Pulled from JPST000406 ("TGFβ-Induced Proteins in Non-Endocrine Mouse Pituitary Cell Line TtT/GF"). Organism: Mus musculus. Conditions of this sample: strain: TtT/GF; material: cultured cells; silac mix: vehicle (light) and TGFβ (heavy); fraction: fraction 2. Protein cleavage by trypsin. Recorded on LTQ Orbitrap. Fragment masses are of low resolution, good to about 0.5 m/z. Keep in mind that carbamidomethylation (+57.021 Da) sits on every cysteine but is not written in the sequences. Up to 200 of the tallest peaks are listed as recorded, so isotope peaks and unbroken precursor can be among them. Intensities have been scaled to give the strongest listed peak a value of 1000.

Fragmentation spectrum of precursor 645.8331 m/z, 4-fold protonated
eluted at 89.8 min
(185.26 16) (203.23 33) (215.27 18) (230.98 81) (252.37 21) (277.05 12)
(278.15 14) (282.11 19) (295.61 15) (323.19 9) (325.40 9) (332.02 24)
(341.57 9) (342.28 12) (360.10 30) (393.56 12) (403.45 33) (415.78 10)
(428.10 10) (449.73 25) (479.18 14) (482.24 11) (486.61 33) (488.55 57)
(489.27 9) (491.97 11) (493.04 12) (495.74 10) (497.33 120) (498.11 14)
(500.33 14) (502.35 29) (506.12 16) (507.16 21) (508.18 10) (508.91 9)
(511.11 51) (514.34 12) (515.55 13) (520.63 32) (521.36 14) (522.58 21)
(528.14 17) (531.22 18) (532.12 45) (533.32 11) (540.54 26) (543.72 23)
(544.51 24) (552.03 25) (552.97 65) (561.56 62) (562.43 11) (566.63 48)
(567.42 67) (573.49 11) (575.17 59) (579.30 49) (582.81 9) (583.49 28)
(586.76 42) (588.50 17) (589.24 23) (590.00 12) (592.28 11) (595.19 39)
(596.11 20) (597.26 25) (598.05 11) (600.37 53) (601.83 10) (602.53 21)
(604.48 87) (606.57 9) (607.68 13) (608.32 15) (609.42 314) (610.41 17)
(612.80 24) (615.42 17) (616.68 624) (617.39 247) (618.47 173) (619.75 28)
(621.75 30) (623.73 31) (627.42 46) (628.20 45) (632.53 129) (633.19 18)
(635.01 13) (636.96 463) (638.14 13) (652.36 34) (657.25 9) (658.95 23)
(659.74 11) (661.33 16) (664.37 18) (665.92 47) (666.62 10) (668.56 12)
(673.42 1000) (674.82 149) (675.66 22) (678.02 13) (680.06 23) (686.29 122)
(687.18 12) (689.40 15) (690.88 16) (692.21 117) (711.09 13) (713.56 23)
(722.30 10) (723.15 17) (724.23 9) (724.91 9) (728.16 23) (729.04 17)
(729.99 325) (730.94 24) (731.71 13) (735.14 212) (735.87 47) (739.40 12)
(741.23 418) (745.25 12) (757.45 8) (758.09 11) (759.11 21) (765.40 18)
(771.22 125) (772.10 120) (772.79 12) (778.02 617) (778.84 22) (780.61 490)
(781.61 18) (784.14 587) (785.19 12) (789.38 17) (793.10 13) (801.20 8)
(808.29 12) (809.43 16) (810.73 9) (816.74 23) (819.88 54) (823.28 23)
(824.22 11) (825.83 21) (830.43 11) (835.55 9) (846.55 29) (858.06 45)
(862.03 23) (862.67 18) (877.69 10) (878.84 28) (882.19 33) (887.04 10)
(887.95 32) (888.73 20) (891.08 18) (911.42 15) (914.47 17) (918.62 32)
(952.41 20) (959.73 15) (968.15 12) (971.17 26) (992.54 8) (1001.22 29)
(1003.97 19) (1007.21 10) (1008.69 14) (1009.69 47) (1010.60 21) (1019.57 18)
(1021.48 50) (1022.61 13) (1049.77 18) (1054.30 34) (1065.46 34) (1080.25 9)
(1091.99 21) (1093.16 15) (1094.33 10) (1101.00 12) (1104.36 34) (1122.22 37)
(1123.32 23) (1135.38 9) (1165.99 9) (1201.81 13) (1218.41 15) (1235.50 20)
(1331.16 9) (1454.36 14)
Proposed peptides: {"DDEFTHLYTLIVR(+6)PDNTYEVK(+6)": 0.99}
Precursor error: +3.3 ppm; Source protein: Calreticulin (Calr, P14211); Location: 165-185; Protein's organism: Mus musculus; Precursor neutral mass: 2579.303 Da; Residues whose order the peaks leave open: T5-H6, V12-K21
Ion assignments: 616.68 [y10^2], 673.42 [y11^2], 729.99 [y12^2], 780.61 [y13^2], 862.03 [y14^2], 918.62 [y15^2], 692.21 [y17^3], 741.23 [y18^3], 784.14 [y19^3], 230.98 [b2], 360.10 [b3], 507.16 [b4], 1021.48 [b8], 674.82 [b11^2], 627.42 [y5-H2O], 686.29 [y17-H2O^3], 735.14 [y18-H2O^3], 609.42 [b10-H2O^2], 332.02 [a3], 771.22 [b19-H2O^3 or y13-H2O^2], 508.18 [b4 M+1], 1022.61 [b8 M+1]